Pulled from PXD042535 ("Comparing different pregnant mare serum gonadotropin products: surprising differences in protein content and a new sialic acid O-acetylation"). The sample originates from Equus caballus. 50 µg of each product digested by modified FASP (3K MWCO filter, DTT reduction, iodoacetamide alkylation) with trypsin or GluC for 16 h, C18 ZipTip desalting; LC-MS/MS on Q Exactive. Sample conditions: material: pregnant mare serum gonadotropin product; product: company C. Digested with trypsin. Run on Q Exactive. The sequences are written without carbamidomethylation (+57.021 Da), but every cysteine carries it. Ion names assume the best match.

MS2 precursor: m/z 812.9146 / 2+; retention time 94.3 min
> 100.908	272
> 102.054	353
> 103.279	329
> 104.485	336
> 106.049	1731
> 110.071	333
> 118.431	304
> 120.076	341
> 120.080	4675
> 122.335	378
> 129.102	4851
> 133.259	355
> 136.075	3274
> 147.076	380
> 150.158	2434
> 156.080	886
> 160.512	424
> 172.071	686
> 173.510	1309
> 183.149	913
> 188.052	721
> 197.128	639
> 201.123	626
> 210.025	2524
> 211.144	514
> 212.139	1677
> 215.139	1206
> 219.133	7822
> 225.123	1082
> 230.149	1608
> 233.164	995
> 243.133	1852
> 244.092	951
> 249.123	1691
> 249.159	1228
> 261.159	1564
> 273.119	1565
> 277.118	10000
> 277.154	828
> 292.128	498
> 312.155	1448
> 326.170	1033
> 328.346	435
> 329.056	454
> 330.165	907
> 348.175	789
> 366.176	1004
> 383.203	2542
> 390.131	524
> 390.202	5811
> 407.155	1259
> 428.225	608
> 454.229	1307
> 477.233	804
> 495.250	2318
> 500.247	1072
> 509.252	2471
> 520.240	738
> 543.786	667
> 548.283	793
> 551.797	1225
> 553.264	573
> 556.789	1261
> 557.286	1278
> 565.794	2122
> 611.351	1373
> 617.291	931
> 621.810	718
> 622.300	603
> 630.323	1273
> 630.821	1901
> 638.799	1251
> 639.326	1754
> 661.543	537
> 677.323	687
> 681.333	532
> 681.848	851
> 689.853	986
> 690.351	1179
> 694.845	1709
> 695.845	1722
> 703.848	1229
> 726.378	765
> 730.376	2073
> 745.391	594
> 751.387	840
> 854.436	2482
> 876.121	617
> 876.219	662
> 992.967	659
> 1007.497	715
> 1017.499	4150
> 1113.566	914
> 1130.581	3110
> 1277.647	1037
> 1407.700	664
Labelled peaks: 106.049 y1+, 219.133 y2+, 348.175 y3+, 495.250 y4+, 172.071 b2+, 273.119 b3+, 611.351 b6+, 726.378 b7+, 854.436 b8+, 1017.499 b9+, 509.252 b9++, 1130.581 b10+, 565.794 b10++, 1277.647 b11+, 639.326 b11++, 703.848 b12++, 201.123 y2-H2O+, 330.165 y3-H2O+, 477.233 y4-H2O+, 383.203 b4-H2O+, 500.247 b9-H2O++, 1113.566 b10-NH3+, 556.789 b10-H2O++, 557.286 b10-NH3++, 630.323 b11-H2O++, 630.821 b11-NH3++, 694.845 b12-H2O++, 751.387 b13-H2O++, 183.149 int. PI-CO, 211.144 int. PI, 212.139 int. TK-H2O, 215.139 int. EL-CO, 225.123 int. EL-H2O, 230.149 int. TK, 233.164 int. IF-CO, 243.133 int. EL, 244.092 int. DQ, 249.123 int. FE-CO, 249.159 int. YI-CO, 261.159 int. IF, 277.118 int. FE, 277.154 int. YI, 292.128 int. QY, 326.170 int. PID, 390.202 int. IFE, 407.155 int. DQY, 454.229 int. PIDQ, 520.240 int. IDQY, 553.264 int. YIFE, 617.291 int. PIDQY, 730.376 int. PIDQYI, 102.054 E immonium, 120.080 F immonium, 136.075 Y immonium
Possible identities:
1. GNTKPIDQYIFELS (prob. 99%)
Chemical formula: C74H113N17O24
Mass error: +0.1 ppm
Bonds covered: 10 of 13
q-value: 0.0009
Protein: Vitamin D-binding protein (GC, F6T0P6)
Residues: 352-365
Precursor neutral mass: 1623.815 Da
Cleavage: one end was not made by the enzyme
Residues the ladder does not order: G1-N2, K4-I6